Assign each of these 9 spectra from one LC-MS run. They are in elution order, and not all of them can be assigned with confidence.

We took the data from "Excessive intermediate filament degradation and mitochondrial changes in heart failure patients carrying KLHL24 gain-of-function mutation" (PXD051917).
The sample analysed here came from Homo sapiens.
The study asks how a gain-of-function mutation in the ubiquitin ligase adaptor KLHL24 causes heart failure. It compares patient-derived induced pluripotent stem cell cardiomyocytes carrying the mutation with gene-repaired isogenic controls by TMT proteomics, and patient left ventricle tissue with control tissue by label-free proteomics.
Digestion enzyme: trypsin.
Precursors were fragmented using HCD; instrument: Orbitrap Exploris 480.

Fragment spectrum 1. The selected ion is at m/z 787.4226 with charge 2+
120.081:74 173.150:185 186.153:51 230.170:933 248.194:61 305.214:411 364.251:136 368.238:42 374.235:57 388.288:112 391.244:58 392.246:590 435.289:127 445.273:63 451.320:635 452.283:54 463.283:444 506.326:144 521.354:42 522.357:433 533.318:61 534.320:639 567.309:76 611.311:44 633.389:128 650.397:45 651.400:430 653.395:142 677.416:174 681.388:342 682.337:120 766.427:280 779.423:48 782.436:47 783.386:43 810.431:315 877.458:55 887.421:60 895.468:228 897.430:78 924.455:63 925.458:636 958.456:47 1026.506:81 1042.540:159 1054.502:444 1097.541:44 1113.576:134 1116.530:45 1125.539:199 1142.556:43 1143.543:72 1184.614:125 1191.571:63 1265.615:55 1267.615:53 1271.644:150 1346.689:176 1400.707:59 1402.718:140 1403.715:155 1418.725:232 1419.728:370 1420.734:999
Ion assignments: y1 = 451.320, y3 = 677.416, b1 = 452.283, b2 = 567.309, b3 = 682.337, b4 = 783.386, b5 = 897.430, immonium F = 120.081, cleaved tag = 305.214
Top candidate: (tmtpro)-FDDTNPEK(tmtpro)
Confidence: 90%
Modifications: a TMTpro tag on the N-terminus and a TMTpro tag on K8
Bonds covered: 6 of 7
Observed mass: 1572.831 Da

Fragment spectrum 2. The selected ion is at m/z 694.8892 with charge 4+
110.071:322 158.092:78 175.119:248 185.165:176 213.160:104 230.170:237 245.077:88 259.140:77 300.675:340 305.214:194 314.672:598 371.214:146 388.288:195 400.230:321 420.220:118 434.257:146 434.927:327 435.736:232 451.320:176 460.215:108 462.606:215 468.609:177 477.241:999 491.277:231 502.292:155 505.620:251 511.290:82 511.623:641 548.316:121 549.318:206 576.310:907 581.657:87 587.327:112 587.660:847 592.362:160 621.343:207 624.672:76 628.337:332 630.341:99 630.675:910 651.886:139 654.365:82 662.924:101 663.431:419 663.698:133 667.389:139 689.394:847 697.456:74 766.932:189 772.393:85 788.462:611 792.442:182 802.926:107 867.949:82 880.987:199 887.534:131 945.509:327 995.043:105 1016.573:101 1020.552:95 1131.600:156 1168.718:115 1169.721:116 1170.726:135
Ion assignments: y1 = 175.119, y4 = 420.220, y5 = 477.241, y6 = 576.310, y7 = 689.394, y8 = 788.462, y9 = 887.534, y10 = 1016.573, y11 = 1131.600, b1 = 434.257, b2 = 491.277, b3 = 628.337, b3(2+) = 314.672, b4(2+) = 371.214, b5(2+) = 435.736, b6(2+) = 651.886, b6(3+) = 434.927, b7(3+) = 468.609, b8(2+) = 766.932, b8(3+) = 511.623, b9(3+) = 549.318, b10(2+) = 880.987, b10(3+) = 587.660, b11(2+) = 945.509, b11(3+) = 630.675, b12(2+) = 995.043, b12(3+) = 663.698, y1-NH3 = 158.092, y2-NH3 = 259.140, y5-NH3 = 460.215, int(VL-CO) = 185.165, int(VL) = 213.160, int(DE) = 245.077, int(EK(tmtpro)TE) = 792.442, immonium H = 110.071, cleaved tag = 305.214
Top candidate: (tmtpro)-EGHLEK(tmtpro)TEIDEVVLVGGSTR
Confidence: 99%
Modifications: a TMTpro tag on the N-terminus and a TMTpro tag on K6
Bonds covered: 17 of 19
From protein: Heat shock 70 kDa protein 13 (HSPA13, P48723)
Observed mass: 2775.528 Da

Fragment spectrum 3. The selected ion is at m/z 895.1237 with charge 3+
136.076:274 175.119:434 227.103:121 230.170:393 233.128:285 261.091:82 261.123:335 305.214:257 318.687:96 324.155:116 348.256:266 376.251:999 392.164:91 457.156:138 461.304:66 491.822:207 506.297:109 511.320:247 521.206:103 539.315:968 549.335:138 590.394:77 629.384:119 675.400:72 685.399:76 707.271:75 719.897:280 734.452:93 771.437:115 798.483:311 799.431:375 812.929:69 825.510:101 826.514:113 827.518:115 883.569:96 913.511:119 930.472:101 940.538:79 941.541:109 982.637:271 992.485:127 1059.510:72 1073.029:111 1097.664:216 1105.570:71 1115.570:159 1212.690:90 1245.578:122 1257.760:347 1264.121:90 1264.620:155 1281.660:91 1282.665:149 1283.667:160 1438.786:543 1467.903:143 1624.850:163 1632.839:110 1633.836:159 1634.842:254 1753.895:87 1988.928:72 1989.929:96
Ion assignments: y1 = 175.119, y4 = 883.569, y5 = 982.637, y5(2+) = 491.822, y6 = 1097.664, y6(2+) = 549.335, y7 = 1212.690, y9 = 1438.786, y9(2+) = 719.897, y11 = 1624.850, y11(2+) = 812.929, y12 = 1753.895, y15(2+) = 1073.029, b1 = 376.251, b2 = 539.315, b4 = 799.431, b5 = 930.472, b6 = 1059.510, b8 = 1245.578, y2-NH3 = 590.394, a1 = 348.256, a2 = 511.320, a4 = 771.437, int(EP) = 227.103, int(YP-CO) = 233.128, int(ME) = 261.091, int(YP) = 261.123, int(PYM) = 392.164, int(PEDD) = 457.156, int(PYME) = 521.206, int(PYMEGE) = 707.271, immonium Y = 136.076, cleaved tag = 305.214
Top candidate: (tmtpro)-AYPYMEGEPEDDVYLK(tmtpro)R
Confidence: 99%
Modifications: a TMTpro tag on the N-terminus and a TMTpro tag on K16
Bonds covered: 11 of 16
From protein: Large ribosomal subunit protein uL1m (MRPL1, Q9BYD6)
Observed mass: 2682.349 Da

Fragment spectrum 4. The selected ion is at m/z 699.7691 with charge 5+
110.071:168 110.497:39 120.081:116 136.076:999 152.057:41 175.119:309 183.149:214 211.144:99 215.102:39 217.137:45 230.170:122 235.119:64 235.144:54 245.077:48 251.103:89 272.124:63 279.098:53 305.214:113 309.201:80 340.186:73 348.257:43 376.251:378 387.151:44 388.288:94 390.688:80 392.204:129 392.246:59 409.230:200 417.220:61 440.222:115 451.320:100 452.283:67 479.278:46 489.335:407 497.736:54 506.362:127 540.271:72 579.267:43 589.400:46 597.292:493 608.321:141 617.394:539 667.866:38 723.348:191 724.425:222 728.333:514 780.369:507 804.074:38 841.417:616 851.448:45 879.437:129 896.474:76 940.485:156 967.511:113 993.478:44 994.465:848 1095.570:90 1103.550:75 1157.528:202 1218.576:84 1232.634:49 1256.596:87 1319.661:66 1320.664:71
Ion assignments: y1 = 175.119, y5 = 724.425, y7 = 896.474, y8 = 967.511, y9 = 1095.570, y10 = 1232.634, y11 = 1319.661, y18(3+) = 804.074, b1 = 376.251, b2 = 489.335, b3 = 617.394, y7-NH3(2+) = 440.222, a1 = 348.257, a3 = 589.400, int(PLE) = 340.186, immonium H = 110.071, cleaved tag = 305.214, y11 iso1 = 1320.664
Top candidate: (tmtpro)-ALQPLEEGEDEEK(tmtpro)VSHQAGDHWLIR
Confidence: 90%
Modifications: a TMTpro tag on the N-terminus and a TMTpro tag on K13
Bonds covered: 11 of 24
From protein: Major vault protein (MVP, Q14764)
Observed mass: 3493.809 Da

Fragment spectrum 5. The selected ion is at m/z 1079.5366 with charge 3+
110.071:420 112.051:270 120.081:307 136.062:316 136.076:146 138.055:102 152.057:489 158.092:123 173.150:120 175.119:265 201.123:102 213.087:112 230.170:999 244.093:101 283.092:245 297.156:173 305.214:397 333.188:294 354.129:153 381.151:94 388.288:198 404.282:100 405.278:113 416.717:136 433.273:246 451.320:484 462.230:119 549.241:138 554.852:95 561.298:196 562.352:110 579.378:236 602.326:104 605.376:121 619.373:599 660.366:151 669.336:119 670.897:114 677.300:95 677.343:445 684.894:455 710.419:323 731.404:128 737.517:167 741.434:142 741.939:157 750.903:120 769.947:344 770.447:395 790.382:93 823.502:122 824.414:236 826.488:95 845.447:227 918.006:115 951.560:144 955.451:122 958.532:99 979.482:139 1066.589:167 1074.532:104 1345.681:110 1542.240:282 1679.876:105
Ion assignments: y1 = 175.119, y3 = 333.188, y4 = 462.230, y5 = 561.298, y6 = 660.366, y7 = 731.404, y8 = 845.447, y9 = 958.532, b1 = 433.273, b3 = 677.343, b4 = 824.414, b5 = 955.451, y1-NH3 = 158.092, a1 = 405.278, immonium F = 120.081, cleaved tag = 305.214
Top candidate: (tmtpro)-QEDFMTTMDANEEK(tmtpro)INAVVETGR
Confidence: 99%
Modifications: a TMTpro tag on the N-terminus and a TMTpro tag on K14
Bonds covered: 12 of 22
From protein: Spectrin beta chain, non-erythrocytic 1 (SPTBN1, Q01082)
Observed mass: 3235.588 Da

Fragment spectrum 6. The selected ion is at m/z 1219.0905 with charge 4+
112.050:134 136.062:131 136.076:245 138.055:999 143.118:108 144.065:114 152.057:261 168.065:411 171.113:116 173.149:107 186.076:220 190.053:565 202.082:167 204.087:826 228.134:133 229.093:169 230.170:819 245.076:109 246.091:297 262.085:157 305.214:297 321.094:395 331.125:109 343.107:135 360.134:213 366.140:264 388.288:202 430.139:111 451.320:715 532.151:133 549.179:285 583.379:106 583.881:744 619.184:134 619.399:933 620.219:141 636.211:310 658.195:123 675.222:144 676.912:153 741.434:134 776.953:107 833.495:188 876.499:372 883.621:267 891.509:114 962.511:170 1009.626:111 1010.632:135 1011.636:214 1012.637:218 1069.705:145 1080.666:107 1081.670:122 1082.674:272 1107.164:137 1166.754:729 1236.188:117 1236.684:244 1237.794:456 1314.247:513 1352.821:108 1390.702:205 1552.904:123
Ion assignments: y1 = 451.320, y2 = 883.621, y3 = 1069.705, y4 = 1166.754, y4(2+) = 583.881, y5 = 1237.794, y5(2+) = 619.399, y6 = 1352.821, y6(2+) = 676.912, y7(2+) = 741.434, y8 = 1552.904, y8(2+) = 776.953, y9(2+) = 833.495, y11(2+) = 1107.164, y15(2+) = 1314.247, y15(3+) = 876.499, b1 = 190.053, b2 = 321.094, b4 = 549.179, b5 = 636.211, b4-NH3 = 532.151, b5-NH3 = 619.184, b6-H2O = 675.222, int(GL-CO) = 143.118, int(GL) = 171.113, int(NS) = 202.082, int(GLG) = 228.134, int(NN) = 229.093, int(DE) = 245.076, int(MN) = 246.091, int(SDAG) = 331.125, int(MNN) = 360.134, int(PSTEK(tmtpro)D) = 962.511, immonium Y = 136.076, cleaved tag = 305.214
Top candidate: (ac)-M(ox)MNNSGYSDAGLGLGDETDEMPSTEK(tmtpro)DLAEDAPWK(tmtpro)K(tmtpro)
Confidence: 75%
Could also be: (ac)-MM(ox)NNSGYSDAGLGLGDETDEMPSTEK(tmtpro)DLAEDAPWK(tmtpro)K(tmtpro), 15%
From protein: Filamin-C (FLNC, Q14315)
Observed mass: 4872.333 Da

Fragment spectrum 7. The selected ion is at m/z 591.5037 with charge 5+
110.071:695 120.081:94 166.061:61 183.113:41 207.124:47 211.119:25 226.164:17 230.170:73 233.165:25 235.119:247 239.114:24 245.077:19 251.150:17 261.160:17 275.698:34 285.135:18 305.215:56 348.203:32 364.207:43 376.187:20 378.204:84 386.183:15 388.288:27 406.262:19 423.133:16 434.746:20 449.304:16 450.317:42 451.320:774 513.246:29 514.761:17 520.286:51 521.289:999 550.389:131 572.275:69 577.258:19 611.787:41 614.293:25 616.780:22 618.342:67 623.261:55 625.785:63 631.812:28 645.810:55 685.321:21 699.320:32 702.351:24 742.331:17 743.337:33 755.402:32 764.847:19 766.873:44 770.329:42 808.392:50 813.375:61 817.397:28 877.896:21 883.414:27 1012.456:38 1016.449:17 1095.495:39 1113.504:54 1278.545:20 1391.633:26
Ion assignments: y1 = 451.320, y1(2+) = 226.164, y2 = 550.389, y2(2+) = 275.698, b1 = 406.262, b2 = 521.289, b3 = 618.342, b4 = 755.402, b4(2+) = 378.204, b5(2+) = 434.746, b6(2+) = 514.761, b7(2+) = 572.275, b8(2+) = 645.810, b9(2+) = 702.351, b10(2+) = 766.873, b11(2+) = 817.397, b11-H2O(2+) = 808.392, int(PH-CO) = 207.124, int(TH-CO) = 211.119, int(FL-CO) = 233.165, int(PH) = 235.119, int(TH) = 239.114, int(DE) = 245.077, int(HL) = 251.150, int(FL) = 261.160, int(HF) = 285.135, int(PHL) = 348.203, int(DFL) = 376.187, int(THF) = 386.183, int(C(cam)DF) = 423.133, int(HFLD) = 513.246, int(PHLC(cam)D) = 623.261, int(PHLC(cam)DF) = 770.329, immonium H = 110.071, immonium F = 120.081, cleaved tag = 305.215
Top candidate: (tmtpro)-TDPHLC(cam)DFLETHFLDEEVK(tmtpro)
Confidence: 99%
Modifications: a TMTpro tag on the N-terminus, carbamidomethylation on C6 and a TMTpro tag on K19
Bonds covered: 13 of 18
From protein: Ferritin light chain (FTL, P02792)
Observed mass: 2952.482 Da

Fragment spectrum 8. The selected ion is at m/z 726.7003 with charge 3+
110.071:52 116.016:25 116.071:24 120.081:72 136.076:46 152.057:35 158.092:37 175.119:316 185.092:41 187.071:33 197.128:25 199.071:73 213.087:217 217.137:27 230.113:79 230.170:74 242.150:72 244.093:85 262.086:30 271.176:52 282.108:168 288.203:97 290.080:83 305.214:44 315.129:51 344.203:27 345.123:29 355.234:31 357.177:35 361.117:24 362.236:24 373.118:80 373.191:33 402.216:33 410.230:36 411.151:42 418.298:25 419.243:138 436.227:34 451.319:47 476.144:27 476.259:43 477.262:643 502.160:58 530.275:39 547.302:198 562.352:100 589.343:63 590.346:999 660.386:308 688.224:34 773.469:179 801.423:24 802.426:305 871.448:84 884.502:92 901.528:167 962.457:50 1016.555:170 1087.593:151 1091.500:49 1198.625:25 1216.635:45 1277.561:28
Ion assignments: y1 = 175.119, y2 = 288.203, y3 = 419.243, y4 = 547.302, y5 = 660.386, y6 = 773.469, y7 = 901.528, y8 = 1016.555, y9 = 1087.593, y10 = 1216.635, b1 = 362.236, b2 = 477.262, b3 = 590.346, b5 = 802.426, b6 = 962.457, b7 = 1091.500, b9 = 1277.561, y1-NH3 = 158.092, y2-NH3 = 271.176, y3-NH3 = 402.216, y4-NH3 = 530.275, y7-NH3 = 884.502, y10-H2O = 1198.625, a3 = 562.352, int(PD-CO) = 185.092, int(AD) = 187.071, int(PD) = 213.087, int(QL) = 242.150, int(DQ) = 244.093, int(C(cam)E-CO) = 262.086, int(C(cam)E) = 290.080, int(ADQ) = 315.129, int(QLL) = 355.234, int(DQL) = 357.177, int(C(cam)EA) = 361.117, int(PDC(cam)) = 373.118, int(LQM) = 373.191, int(DC(cam)EA) = 476.144, int(PDC(cam)E) = 502.160, int(PDC(cam)EAD) = 688.224, cleaved tag = 305.214
Top candidate: (tmtpro)-GDLPDC(cam)EADQLLQMIR
Confidence: 99%
Modifications: a TMTpro tag on the N-terminus and carbamidomethylation on C6
Bonds covered: 14 of 15
From protein: Ataxin-3 (ATXN3, P54252)
Observed mass: 2177.079 Da

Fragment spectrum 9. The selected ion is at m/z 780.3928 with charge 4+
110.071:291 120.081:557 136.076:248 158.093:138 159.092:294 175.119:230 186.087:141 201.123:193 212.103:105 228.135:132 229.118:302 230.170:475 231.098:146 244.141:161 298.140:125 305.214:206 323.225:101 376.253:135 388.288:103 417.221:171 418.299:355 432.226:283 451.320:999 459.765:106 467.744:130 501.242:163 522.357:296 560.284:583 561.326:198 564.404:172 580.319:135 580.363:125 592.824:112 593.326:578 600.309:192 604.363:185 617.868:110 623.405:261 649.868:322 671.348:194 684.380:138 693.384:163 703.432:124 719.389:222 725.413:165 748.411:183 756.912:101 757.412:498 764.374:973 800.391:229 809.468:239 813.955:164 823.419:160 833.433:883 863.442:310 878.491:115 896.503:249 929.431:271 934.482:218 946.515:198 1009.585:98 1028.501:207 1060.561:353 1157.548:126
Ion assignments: y1 = 451.320, y2 = 522.357, y3 = 623.405, y5 = 809.468, y6 = 896.503, y7 = 1009.585, b1 = 376.253, b5 = 764.374, b6 = 863.442, b7 = 934.482, y6-H2O = 878.491, cleaved tag = 305.214
Top candidate: (tmtpro)-AEGSDVANAVLDGADC(cam)IM(ox)LSGETAK(tmtpro)
Confidence: 90%
Modifications: a TMTpro tag on the N-terminus, carbamidomethylation on C16, oxidation on M18 and a TMTpro tag on K25
Bonds covered: 10 of 24
From protein: Pyruvate kinase PKM (PKM, P14618)
Observed mass: 3117.542 Da